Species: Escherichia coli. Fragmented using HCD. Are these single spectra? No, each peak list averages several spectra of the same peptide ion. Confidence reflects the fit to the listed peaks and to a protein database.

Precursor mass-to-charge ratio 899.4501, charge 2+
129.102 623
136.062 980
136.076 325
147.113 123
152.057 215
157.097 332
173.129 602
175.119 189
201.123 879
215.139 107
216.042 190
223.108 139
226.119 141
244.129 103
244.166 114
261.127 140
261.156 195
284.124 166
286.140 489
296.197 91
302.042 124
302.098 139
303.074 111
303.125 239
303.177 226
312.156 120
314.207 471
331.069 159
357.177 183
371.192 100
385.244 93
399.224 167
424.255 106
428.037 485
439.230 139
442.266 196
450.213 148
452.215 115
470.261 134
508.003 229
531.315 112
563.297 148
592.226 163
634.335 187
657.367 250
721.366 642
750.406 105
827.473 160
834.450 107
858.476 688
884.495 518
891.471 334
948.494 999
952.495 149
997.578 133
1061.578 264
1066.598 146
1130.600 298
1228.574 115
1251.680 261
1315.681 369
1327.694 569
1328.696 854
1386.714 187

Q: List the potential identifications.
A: TVLAGQS[Phospho]LGGISALM[Oxidation]GAR
Est. probability: 99%

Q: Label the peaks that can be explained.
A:
173.129 a2
175.119 y1
201.123 b2
261.127 int(LM[Oxidation])
296.197 b3-H2O
303.177 y3
314.207 b3
385.244 b4
424.255 b5-H2O
442.266 b5
450.213 y4
563.297 y5
634.335 y6
657.367 y7-CH4SO
721.366 y7
750.406 y16-H3PO4^2
827.473 y9-CH4SO
834.450 y8
884.495 y10-CH4SO
891.471 y9
948.494 y10
997.578 y11-CH4SO
1061.578 y11
1066.598 b12-H3PO4
1130.600 y12-H3PO4
1228.574 y12
1315.681 y14-H3PO4
1386.714 y15-H3PO4

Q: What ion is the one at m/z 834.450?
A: m/z: 834.450 | Ion: y8 | Description: the last 8 residues (ISALMGAR), charge 1+

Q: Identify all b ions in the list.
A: b2, b3, b4 and b5.